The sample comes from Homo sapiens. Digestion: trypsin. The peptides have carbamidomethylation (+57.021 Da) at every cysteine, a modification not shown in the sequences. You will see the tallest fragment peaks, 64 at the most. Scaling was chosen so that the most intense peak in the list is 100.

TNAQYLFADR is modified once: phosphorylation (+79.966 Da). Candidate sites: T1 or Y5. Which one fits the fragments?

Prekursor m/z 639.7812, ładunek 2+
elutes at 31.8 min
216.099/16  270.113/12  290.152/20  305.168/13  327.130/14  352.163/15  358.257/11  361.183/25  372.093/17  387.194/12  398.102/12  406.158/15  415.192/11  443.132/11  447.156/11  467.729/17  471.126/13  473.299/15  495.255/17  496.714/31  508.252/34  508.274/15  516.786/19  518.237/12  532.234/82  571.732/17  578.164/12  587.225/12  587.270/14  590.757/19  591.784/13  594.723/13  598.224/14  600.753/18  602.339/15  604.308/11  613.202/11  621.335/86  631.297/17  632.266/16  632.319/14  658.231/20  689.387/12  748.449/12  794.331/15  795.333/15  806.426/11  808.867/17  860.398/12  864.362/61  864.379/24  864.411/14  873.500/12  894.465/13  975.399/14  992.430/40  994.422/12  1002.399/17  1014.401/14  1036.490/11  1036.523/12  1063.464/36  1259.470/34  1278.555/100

The modification is on Y5: TNAQY[Phospho]LFADR. Modification at Y5 explains y8(2+) at 532.234, y6 at 864.362 and y7 at 992.430; modification at T1 does not.

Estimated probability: 99%
Matched peaks: p (1278.555) | y5 (621.335) | y8(2+) (532.234) | y6 (864.362) | y7 (992.430) | y8 (1063.464) | y4 (508.252) | y7(2+) (496.714) | y3 (361.183) | b5 (658.231) | b2 (216.099) | y7-NH3 (975.399) | b3-NH3 (270.113) | b4 (415.192) | int AQY[Phospho] (443.132) | y5-NH3 (604.308)